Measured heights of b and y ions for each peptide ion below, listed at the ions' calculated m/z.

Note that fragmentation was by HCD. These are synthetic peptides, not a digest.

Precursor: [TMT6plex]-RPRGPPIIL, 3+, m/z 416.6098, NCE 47
132.102 = 41 = y1 | 193.639 = 22 = b1²⁺ | 242.166 = 9 = b2²⁺ | 245.186 = 9 = y2 | 320.216 = 34 = b3²⁺ | 348.727 = 31 = b4²⁺ | 383.253 = 12 = y7²⁺ | 386.271 = 25 = b1 | 397.253 = 25 = b5²⁺ | 431.779 = 31 = y8²⁺
445.780 = 100 = b6²⁺ | 483.324 = 19 = b2 | 502.322 = 3 = b7²⁺ | 890.552 = 6 = b6

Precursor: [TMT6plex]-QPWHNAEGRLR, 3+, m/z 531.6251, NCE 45
175.119 = 31 = y1 | 251.166 = 7 = y4²⁺ | 288.203 = 7 = y2 | 351.206 = 2 = y6²⁺ | 358.229 = 100 = b1 | 389.714 = 4 = b4²⁺ | 408.228 = 1 = y7²⁺ | 444.304 = 1 = y3 | 446.735 = 6 = b5²⁺ | 455.282 = 17 = b2
476.757 = 7 = y8²⁺ | 501.326 = 6 = y4 | 569.797 = 3 = y9²⁺ | 618.323 = 6 = y10²⁺ | 630.368 = 2 = y5 | 641.361 = 27 = b3 | 701.405 = 7 = y6 | 778.420 = 2 = b4 | 815.448 = 7 = y7 | 952.507 = 3 = y8

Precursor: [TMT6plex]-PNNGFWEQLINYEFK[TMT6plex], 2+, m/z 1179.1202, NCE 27
376.276 = 91 = y1 | 441.266 = 27 = b2 | 523.344 = 100 = y2 | 555.309 = 45 = b3 | 612.330 = 18 = b4 | 652.387 = 55 = y3 | 759.399 = 55 = b5 | 815.450 = 36 = y4 | 929.493 = 82 = y5 | 945.478 = 36 = b6
1042.577 = 45 = y6 | 1074.521 = 36 = b7 | 1155.661 = 27 = y7 | 1202.579 = 36 = b8 | 1283.720 = 36 = y8 | 1315.663 = 36 = b9 | 1412.762 = 18 = y9 | 1428.747 = 27 = b10 | 1542.790 = 18 = b11 | 1598.842 = 18 = y10
1705.854 = 18 = b12

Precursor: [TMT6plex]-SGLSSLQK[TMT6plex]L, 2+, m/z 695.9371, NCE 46
317.202 = 57 = b1 | 374.224 = 100 = b2 | 487.308 = 85 = b3 | 489.360 = 42 = y2 | 574.340 = 89 = b4 | 617.418 = 27 = y3 | 630.390 = 1 = b8²⁺ | 661.372 = 96 = b5 | 730.502 = 12 = y4 | 774.456 = 30 = b6
817.534 = 9 = y5 | 902.514 = 24 = b7 | 904.567 = 10 = y6 | 1074.672 = 5 = y8

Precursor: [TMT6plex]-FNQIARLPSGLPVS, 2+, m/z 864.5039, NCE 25
302.171 = 53 = y3 | 377.239 = 12 = b1 | 491.282 = 6 = b2 | 536.827 = 4 = b7²⁺ | 619.340 = 5 = b3 | 628.869 = 6 = b9²⁺ | 656.361 = 17 = y7 | 657.380 = 10 = b10²⁺ | 713.922 = 78 = b11²⁺ | 732.424 = 9 = b4
762.448 = 12 = b12²⁺ | 769.445 = 5 = y8 | 803.461 = 7 = b5 | 811.983 = 100 = b13²⁺ | 925.547 = 5 = y9 | 959.562 = 6 = b6 | 996.584 = 10 = y10 | 1072.646 = 10 = b7 | 1109.668 = 3 = y11 | 1351.769 = 6 = y13
1426.837 = 22 = b11